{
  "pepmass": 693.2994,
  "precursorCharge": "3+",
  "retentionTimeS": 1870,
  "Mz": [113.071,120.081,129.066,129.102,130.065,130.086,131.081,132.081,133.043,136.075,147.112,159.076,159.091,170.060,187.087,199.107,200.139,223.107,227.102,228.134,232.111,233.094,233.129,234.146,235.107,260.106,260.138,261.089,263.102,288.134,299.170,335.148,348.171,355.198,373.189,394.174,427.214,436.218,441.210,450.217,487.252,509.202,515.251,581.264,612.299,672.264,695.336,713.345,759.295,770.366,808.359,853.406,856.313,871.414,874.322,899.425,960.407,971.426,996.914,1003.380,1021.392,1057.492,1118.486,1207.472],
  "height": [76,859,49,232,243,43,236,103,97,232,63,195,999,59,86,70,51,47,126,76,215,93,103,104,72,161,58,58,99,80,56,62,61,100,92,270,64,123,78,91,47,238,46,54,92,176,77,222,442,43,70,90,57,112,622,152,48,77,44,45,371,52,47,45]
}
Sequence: ASPEKGAETWFDSYDC(+57.02)SK [99%]
Calculated mass: 2076.8735 Da | Bond coverage: 11 of 17 | From protein: Bis(monoacylglycero)phosphate synthase CLN5 (CLN5, O75503) | Measured neutral mass: 2076.876 Da
Ion assignments: 147.11 (y1), 234.15 (y2), 394.17 (y3), 509.20 (y4), 672.26 (y5), 759.30 (y6), 874.32 (y7), 1021.39 (y8), 1207.47 (y9), 960.41 (y16^2+), 159.08 (b2), 770.37 (b8), 871.41 (b9), 1057.49 (b10), 129.10 (y1-18), 130.09 (y1-17), 856.31 (y7-18), 1003.38 (y8-18), 853.41 (b9-18), 131.08 (a2), 228.13 (a3), 129.07 (internal GA), 199.11 (internal PE-28), 227.10 (internal PE), 235.11 (internal FD-28), 260.14 (internal TW-28), 263.10 (internal FD), 288.13 (internal TW), 355.20 (internal PEK), 612.30 (internal PEKGAE), 120.08 (F immonium), 133.04 (C(cam) immonium), 136.08 (Y immonium), 159.09 (W immonium)

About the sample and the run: In terms of species, the sample is from Homo sapiens. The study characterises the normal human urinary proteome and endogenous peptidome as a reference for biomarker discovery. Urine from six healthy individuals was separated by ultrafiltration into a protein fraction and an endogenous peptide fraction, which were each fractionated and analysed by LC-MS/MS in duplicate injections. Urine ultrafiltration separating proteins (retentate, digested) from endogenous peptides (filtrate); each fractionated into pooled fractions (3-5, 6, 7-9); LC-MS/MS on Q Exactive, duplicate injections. The spectra were recorded with HCD fragmentation.